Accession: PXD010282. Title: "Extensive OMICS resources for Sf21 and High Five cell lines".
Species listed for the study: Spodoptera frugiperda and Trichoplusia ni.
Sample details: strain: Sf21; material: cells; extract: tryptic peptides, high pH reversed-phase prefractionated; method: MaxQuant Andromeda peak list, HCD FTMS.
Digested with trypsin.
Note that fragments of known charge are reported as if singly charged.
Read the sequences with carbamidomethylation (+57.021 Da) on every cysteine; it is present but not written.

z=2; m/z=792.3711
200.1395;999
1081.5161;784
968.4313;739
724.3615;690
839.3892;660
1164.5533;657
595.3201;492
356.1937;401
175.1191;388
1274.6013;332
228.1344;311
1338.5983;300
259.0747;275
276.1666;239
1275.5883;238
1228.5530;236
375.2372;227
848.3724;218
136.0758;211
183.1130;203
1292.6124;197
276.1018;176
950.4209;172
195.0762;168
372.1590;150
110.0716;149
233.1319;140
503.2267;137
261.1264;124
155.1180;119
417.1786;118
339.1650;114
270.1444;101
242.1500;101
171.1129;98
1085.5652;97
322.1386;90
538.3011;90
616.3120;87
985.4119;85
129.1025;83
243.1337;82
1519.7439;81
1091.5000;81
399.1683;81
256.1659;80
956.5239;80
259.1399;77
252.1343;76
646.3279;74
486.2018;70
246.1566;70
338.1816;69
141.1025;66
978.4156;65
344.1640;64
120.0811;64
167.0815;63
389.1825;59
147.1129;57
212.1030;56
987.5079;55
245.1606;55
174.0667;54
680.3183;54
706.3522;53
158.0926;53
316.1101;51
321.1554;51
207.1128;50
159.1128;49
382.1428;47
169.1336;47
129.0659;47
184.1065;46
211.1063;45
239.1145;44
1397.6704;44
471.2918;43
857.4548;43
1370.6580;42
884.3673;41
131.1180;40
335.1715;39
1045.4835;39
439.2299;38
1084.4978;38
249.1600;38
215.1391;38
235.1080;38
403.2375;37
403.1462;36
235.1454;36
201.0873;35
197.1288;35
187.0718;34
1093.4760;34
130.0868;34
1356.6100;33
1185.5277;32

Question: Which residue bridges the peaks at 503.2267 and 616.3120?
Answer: Delta = 113.0853; match: leucine or isoleucine (L/I) (residue mass 113.0841).

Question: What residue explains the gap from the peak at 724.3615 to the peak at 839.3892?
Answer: Gap of 115.0277 observed, consistent with residue mass 115.0269 for aspartate (D).

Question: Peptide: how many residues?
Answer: Its length is 13 residues.

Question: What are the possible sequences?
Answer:
1. NLQM[Oxidation]LEDEGYVTR (confidence 99%)

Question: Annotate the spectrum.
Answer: 136.0758 [imm(Y)], 158.0926 [y1-NH3], 175.1191 [y1], 187.0718 [int. EG], 200.1395 [a2], 211.1063 [b2-NH3], 215.1391 [int. LE-CO], 228.1344 [b2], 233.1319 [int. M[Oxidation]L-CO], 242.1500 [int. LQ], 243.1337 [int. LE], 259.1399 [y2-NH3], 261.1264 [int. M[Oxidation]L], 276.1018 [int. QM[Oxidation]], 276.1666 [y2], 338.1816 [b3-H2O], 339.1650 [b3-NH3], 356.1937 [b3], 375.2372 [y3], 389.1825 [int. LQM[Oxidation]], 439.2299 [b4-CH4SO], 486.2018 [b4-NH3], 503.2267 [b4], 538.3011 [y4], 595.3201 [y5], 616.3120 [b5], 706.3522 [y6-H2O], 724.3615 [y6], 839.3892 [y7], 950.4209 [y8-H2O], 968.4313 [y8], 1081.5161 [y9], 1164.5533 [y10-CH4SO], 1228.5530 [y10], 1292.6124 [y11-CH4SO], 1338.5983 [y11-H2O], 1356.6100 [y11]

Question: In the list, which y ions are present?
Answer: y1, y2, y3, y4, y5, y6, y7, y8, y9, y10 and y11.

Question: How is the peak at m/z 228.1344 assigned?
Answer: The signal at m/z 228.1344 corresponds to b2, namely the first 2 residues (NL), charge 1+.

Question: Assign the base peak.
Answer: You are looking at a2 at m/z 200.1395, which corresponds to the first 2 residues (NL), charge 1+, minus CO.

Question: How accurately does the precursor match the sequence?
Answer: The theoretical m/z is 792.3721, which gives an error of -1.3 ppm.